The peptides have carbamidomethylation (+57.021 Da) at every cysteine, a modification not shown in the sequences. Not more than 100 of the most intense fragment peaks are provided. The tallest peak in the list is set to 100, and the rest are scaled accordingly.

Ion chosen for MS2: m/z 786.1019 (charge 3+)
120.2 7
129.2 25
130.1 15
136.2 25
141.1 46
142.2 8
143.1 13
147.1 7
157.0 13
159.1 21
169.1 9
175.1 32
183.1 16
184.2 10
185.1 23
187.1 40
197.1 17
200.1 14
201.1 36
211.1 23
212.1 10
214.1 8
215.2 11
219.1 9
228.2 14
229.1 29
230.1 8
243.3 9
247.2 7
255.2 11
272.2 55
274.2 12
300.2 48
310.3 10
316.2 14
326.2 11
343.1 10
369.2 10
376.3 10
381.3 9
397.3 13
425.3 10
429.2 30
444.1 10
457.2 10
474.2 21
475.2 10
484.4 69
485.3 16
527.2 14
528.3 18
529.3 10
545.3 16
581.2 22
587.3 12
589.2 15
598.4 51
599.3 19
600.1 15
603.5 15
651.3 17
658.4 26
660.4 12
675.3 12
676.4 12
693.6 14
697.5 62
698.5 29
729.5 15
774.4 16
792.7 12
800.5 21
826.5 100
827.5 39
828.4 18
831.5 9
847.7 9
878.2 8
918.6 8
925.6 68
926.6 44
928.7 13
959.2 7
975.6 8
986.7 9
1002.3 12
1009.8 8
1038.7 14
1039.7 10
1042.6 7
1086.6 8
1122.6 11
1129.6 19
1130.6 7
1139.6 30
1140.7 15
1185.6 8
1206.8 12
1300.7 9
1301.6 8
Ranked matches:
#1 LWEVFVKEDATLVEVNPLVR	99%
Modifications: none | Molecular formula: C110H174N26O31 | Theoretical neutral mass: 2355.2838 Da | Precursor error: +0.0 ppm | From protein: Succinate--CoA ligase [ADP-forming] subunit beta (sucC, A0R3M4) | Organism: Mycolicibacterium smegmatis
Ion assignments: 120.2 imm. F; 159.1 imm. W; 175.1 y1; 272.2 a2; 274.2 y2; 300.2 b2; 429.2 b3; 484.4 y4; 485.3 y4 13C; 528.3 b4; 598.4 y5; 599.3 y5 13C; 697.5 y6; 698.5 y6 13C; 774.4 b6; 826.5 y7; 827.5 y7 13C; 925.6 y8; 926.6 y8 13C; 1038.7 y9; 1039.7 y9 13C; 1122.6 y19^2 or y10-NH3; 1129.6 b9-NH3; 1130.6 b9-NH3 13C; 1139.6 y10; 1140.7 y10 13C; 1300.7 b11-H2O; 1301.6 b11-H2O 13C

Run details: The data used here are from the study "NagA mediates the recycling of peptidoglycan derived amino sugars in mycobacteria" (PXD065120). The origin of the sample is Mycolicibacterium smegmatis. Conditions of this sample: material: whole cells; medium: Middlebrook 7H9; time: mid-exponential phase (OD600 0.8); genotype: wild type. Digestion enzyme: trypsin. The mass spectrometer used for acquisition was Orbitrap Fusion. Fragments were measured at unit resolution, so match them within 0.5 m/z.